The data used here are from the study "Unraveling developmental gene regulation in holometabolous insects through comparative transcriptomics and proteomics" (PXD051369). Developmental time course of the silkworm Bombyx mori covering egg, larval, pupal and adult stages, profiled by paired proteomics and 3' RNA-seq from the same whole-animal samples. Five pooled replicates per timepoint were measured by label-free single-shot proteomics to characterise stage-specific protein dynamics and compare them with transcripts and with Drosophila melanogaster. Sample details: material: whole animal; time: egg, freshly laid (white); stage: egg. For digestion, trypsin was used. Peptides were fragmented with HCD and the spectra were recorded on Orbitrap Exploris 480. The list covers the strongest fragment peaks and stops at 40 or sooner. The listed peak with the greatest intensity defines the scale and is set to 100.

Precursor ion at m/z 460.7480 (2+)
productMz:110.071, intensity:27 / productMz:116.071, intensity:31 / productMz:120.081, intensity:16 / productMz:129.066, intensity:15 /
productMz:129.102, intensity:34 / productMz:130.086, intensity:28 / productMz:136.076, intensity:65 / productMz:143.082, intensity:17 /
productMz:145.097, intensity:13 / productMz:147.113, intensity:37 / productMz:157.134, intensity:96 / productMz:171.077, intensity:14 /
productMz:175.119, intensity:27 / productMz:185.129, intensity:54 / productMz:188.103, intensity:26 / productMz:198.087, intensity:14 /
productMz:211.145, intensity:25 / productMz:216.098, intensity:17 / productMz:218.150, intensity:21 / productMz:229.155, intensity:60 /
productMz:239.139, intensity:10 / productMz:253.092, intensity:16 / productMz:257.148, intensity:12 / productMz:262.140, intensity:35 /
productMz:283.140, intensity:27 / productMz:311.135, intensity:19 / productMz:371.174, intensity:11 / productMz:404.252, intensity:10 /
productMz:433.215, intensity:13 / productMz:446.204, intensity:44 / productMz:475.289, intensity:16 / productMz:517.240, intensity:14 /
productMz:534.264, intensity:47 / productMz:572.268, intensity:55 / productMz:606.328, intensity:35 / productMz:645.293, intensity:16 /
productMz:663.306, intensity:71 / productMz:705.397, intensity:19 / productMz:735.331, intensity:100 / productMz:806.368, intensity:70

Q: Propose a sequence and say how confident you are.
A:
  NTVMASVAK, 0.99

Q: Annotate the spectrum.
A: 129.102 [y1-H2O], 130.086 [y1-NH3], 147.113 [y1], 188.103 [a2], 198.087 [b2-H2O], 216.098 [b2], 218.150 [y2], 404.252 [y4], 446.204 [b4], 475.289 [y5], 517.240 [b5], 606.328 [y6], 705.397 [y7]